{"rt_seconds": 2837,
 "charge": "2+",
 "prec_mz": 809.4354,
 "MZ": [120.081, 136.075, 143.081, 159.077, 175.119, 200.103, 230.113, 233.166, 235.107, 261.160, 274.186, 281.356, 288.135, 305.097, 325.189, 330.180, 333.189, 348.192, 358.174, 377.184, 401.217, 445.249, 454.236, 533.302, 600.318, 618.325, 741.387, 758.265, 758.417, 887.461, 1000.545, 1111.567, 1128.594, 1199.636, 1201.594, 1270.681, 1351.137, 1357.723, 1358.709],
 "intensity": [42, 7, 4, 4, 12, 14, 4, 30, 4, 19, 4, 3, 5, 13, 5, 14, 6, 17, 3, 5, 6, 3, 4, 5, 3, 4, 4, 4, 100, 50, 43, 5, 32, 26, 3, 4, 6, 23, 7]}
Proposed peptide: LFSAAQLEPQSLSAR (confidence 0.99)
PTMs: none
Molecular formula: C71H116N20O23
Share of listed intensity explained: 88%
Bonds covered: 10 of 14
Source protein: peptidyl-tRNA hydrolase (SMACR_06225, A0A8S8ZMI5)
Location: 237-251
Protein's organism: Sordaria macrospora
Order not fixed by the main ion series: L1-F2, P9-Q10, S11-L12, S13-A14
Fragment ions:
ion	m/z
y1	175.119
y3	333.189
y5	533.302
y7	758.417
y8	887.461
y9	1000.545
y10	1128.594
y11	1199.636
y11²⁺	600.318
y12	1270.681
y13	1357.723
b2	261.160
b3	348.192
b6	618.325
y7-NH3	741.387
y10-NH3	1111.567
b3-H2O	330.180
b4-H2O	401.217
a2	233.166
internal AA	143.081
internal SA	159.077
internal AQ	200.103
internal SAA	230.113
internal FS	235.107
internal SAAQ	358.174
internal FSAA	377.184
immonium F	120.081

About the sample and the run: organism=Sordaria macrospora. The sample: genotype: wild type; medium: SWG medium. Proteins were proteolysed with trypsin. MS instrument: Q Exactive HF | fragmentation: HCD.